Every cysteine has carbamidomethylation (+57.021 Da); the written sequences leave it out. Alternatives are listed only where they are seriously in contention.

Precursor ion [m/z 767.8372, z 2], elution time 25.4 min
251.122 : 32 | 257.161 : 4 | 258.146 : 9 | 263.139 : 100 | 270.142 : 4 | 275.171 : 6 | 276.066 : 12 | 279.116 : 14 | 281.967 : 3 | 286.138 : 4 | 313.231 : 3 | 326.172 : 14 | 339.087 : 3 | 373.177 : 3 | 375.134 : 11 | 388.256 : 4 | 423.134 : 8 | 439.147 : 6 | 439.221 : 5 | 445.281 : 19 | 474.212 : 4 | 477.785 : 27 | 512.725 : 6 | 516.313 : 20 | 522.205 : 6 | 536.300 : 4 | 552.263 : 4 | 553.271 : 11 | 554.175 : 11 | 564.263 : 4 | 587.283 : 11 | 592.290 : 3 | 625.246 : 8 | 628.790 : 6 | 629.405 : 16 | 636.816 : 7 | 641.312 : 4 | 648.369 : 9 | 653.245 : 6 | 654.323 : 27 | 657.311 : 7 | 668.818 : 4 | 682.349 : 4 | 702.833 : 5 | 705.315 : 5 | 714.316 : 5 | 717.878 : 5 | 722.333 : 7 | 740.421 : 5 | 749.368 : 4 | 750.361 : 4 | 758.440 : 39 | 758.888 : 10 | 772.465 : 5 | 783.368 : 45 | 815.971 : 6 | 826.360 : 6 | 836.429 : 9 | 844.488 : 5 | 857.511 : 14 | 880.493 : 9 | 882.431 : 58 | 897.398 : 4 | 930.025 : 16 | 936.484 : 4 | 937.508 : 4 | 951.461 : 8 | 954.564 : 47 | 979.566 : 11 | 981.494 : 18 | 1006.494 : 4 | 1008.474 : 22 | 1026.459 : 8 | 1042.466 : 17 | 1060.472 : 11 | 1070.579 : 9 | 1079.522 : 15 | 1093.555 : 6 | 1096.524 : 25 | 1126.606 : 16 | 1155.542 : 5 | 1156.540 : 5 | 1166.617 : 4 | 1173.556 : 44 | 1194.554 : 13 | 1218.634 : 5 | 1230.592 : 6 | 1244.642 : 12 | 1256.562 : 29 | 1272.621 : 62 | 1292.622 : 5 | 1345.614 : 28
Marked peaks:
- y5, 553.271
- y6 +T, 654.323
- y7 +E, 783.368
- y8 +V, 882.431
- y9 +V, 981.494
- y10 +D, 1096.524
- y11 +C, 1256.562
- y11^2, 628.790
- b2 +MF, 279.116
- b3 +C, 439.147
- b4 +D, 554.175
- b5 +V, 653.245
- a2, 251.122
- a5, 625.246
- int. CDV, 375.134
- int. FCD, 423.134
- int. FCDV, 522.205
Top hit: MFCDVVETGSFSR (high, 99%)
Modifications: only the fixed ones; Formula: C65H99N17O22S2; Calculated mass: 1533.6592 Da; Precursor mass error: +0.4 ppm; Matched intensity: 27%; Bond coverage: 7 of 12; Species: Myxococcus xanthus

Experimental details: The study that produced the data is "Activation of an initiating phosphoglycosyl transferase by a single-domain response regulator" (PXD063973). Sample organism: Myxococcus xanthus DK 1622. Conditions of this sample: strain: DK1622 background; material: cells. For digestion, trypsin was used. The peptide ions were fragmented by HCD; the mass spectrometer was Orbitrap Exploris 480.